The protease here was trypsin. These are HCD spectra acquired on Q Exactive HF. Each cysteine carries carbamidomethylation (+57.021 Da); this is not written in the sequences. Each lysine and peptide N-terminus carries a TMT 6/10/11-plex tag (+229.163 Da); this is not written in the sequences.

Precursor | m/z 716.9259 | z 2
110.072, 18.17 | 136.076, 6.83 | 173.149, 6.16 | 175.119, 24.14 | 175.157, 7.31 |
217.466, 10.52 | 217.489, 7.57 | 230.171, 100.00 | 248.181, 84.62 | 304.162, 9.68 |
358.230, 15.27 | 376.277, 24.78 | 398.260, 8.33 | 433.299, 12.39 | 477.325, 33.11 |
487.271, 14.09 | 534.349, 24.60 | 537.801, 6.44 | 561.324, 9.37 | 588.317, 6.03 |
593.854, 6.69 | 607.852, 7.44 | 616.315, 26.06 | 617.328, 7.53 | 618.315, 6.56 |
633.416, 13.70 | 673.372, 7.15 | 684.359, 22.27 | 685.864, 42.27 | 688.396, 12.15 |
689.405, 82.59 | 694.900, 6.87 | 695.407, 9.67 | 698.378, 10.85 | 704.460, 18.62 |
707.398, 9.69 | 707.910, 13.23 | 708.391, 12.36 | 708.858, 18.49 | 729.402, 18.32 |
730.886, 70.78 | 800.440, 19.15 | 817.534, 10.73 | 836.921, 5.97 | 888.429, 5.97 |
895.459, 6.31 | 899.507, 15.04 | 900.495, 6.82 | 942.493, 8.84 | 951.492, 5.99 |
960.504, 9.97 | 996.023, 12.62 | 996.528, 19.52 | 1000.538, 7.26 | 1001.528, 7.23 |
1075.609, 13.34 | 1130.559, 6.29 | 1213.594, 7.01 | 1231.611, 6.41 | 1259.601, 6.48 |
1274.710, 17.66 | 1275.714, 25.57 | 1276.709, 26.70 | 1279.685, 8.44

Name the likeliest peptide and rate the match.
{"QEEIAVTGK": 0.99}

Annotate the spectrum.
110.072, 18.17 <unknown> | 136.076, 6.83 <unknown> | 173.149, 6.16 <unknown> | 175.119, 24.14 <unknown> | 175.157, 7.31 <unknown> |
217.466, 10.52 <unknown> | 217.489, 7.57 <unknown> | 230.171, 100.00 <whole tag> | 248.181, 84.62 <unknown> | 304.162, 9.68 <unknown> |
358.230, 15.27 <b1> | 376.277, 24.78 <y1> | 398.260, 8.33 <unknown> | 433.299, 12.39 <y2> | 477.325, 33.11 <unknown> |
487.271, 14.09 <b2> | 534.349, 24.60 <y3> | 537.801, 6.44 <unknown> | 561.324, 9.37 <unknown> | 588.317, 6.03 <a3> |
593.854, 6.69 <unknown> | 607.852, 7.44 <unknown> | 616.315, 26.06 <b3> | 617.328, 7.53 <unknown> | 618.315, 6.56 <unknown> |
633.416, 13.70 <y4> | 673.372, 7.15 <unknown> | 684.359, 22.27 <unknown> | 685.864, 42.27 <unknown> | 688.396, 12.15 <unknown> |
689.405, 82.59 <unknown> | 694.900, 6.87 <unknown> | 695.407, 9.67 <unknown> | 698.378, 10.85 <unknown> | 704.460, 18.62 <y5> |
707.398, 9.69 <unknown> | 707.910, 13.23 <unknown> | 708.391, 12.36 <unknown> | 708.858, 18.49 <unknown> | 729.402, 18.32 <b4> |
730.886, 70.78 <unknown> | 800.440, 19.15 <b5> | 817.534, 10.73 <y6> | 836.921, 5.97 <unknown> | 888.429, 5.97 <unknown> |
895.459, 6.31 <unknown> | 899.507, 15.04 <b6> | 900.495, 6.82 <unknown> | 942.493, 8.84 <unknown> | 951.492, 5.99 <unknown> |
960.504, 9.97 <unknown> | 996.023, 12.62 <unknown> | 996.528, 19.52 <unknown> | 1000.538, 7.26 <unknown> | 1001.528, 7.23 <unknown> |
1075.609, 13.34 <y8> | 1130.559, 6.29 <unknown> | 1213.594, 7.01 <unknown> | 1231.611, 6.41 <unknown> | 1259.601, 6.48 <unknown> |
1274.710, 17.66 <unknown> | 1275.714, 25.57 <unknown> | 1276.709, 26.70 <unknown> | 1279.685, 8.44 <unknown>

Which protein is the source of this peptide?
Deubiquitinating protein VCPIP1 (Vcpip1, Q8CF97), residues 870 to 878.

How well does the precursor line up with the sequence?
Theory gives m/z 716.9242; the error is then +2.3 ppm.

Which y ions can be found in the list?
y1, y2, y3, y4, y5, y6 and y8.